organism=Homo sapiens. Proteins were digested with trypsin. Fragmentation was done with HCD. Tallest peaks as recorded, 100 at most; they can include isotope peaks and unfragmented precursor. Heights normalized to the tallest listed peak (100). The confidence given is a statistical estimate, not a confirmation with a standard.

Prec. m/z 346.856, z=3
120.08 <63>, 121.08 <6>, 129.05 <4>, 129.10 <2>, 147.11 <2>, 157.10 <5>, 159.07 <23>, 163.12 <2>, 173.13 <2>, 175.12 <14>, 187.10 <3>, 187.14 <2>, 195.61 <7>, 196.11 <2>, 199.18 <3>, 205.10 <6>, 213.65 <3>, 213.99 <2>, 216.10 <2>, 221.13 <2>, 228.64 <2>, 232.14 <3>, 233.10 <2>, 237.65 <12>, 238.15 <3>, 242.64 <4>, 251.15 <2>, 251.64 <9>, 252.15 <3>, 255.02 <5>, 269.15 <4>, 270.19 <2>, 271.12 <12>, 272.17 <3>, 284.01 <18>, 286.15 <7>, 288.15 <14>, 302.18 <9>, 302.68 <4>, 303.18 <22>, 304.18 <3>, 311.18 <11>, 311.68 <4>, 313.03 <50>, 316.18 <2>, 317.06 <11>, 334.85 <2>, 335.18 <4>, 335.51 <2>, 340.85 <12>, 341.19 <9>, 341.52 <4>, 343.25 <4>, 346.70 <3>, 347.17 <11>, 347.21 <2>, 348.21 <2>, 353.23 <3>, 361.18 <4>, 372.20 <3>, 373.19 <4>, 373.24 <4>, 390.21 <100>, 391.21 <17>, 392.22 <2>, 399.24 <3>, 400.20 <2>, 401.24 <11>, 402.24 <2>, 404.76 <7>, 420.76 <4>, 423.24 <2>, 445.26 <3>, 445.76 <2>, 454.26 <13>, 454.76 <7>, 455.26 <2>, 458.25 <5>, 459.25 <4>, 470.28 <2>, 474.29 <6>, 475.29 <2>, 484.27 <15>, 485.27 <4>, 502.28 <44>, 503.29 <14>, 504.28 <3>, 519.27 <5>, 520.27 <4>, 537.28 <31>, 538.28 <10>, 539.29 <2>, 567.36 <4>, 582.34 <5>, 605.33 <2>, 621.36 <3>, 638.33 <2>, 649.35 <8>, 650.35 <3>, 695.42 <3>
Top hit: MRITFSQR [0.99]
Intensity explained: 64%; Cleavages seen: 7 of 7; From protein: Pre-mRNA-processing factor 39 (PRPF39, Q86UA1); Observed mass: 1037.546 Da; Order not fixed by the main ion series: none
Identified fragments:
mz,ion
175.12,y1 +R
303.18,y2 +Q
390.21,y3 +S
195.61,y3 2+
537.28,y4 +F
269.15,y4 2+
638.33,y5 +T
454.26,y7 2+ +RI
288.15,b2 +MR
401.24,b3 +I
502.28,b4 +T
251.64,b4 2+
649.35,b5 +F
286.15,y2-NH3
372.20,y3-H2O
373.19,y3-NH3
187.10,y3-NH3 2+
519.27,y4-H2O
445.26,y7-H2O 2+
271.12,b2-NH3
484.27,b4-H2O
242.64,b4-H2O 2+
316.18,b5-H2O 2+
373.24,a3
474.29,a4
621.36,a5
340.85,precursor-H2O 3+
216.10,int SQ
120.08,Imm-F
121.08,Imm-F isotope
196.11,y3 2+ isotope
252.15,b4 2+ isotope
304.18,y2 isotope
341.19,precursor-H2O 3+ isotope
341.52,precursor-H2O 3+ 2nd isotope
391.21,y3 isotope
392.22,y3 2nd isotope
402.24,b3 isotope
445.76,y7-H2O 2+ isotope
454.76,y7 2+ isotope
455.26,y7 2+ 2nd isotope
475.29,a4 isotope
485.27,b4-H2O isotope
503.29,b4 isotope
538.28,y4 isotope
539.29,y4 2nd isotope
650.35,b5 isotope